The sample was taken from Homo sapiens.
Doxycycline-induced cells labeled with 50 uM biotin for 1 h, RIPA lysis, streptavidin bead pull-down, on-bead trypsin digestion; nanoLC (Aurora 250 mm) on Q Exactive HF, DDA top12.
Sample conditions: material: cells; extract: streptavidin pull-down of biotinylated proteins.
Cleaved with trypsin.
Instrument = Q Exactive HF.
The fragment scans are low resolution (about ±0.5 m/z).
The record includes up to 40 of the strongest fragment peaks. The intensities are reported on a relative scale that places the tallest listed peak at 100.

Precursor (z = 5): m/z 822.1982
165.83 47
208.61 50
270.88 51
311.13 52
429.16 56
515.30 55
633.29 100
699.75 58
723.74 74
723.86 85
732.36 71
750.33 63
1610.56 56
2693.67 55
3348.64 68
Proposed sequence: LM(ox)QEDEAIPTGGAP(ox)GSP(ox)GGLEEIFGSLDSLREEIEQMR 20%; else LM(ox)QEDEAIPTGGAP(ox)GSPGGLEEIFGSLDSLREEIEQM(ox)R 10%; else none of these 70%
Same sequence; the site is what is uncertain.
Measured neutral mass: 4105.955 Da
Marked peaks for the first candidate: 633.29 = b5 | 750.33 = b15(2+)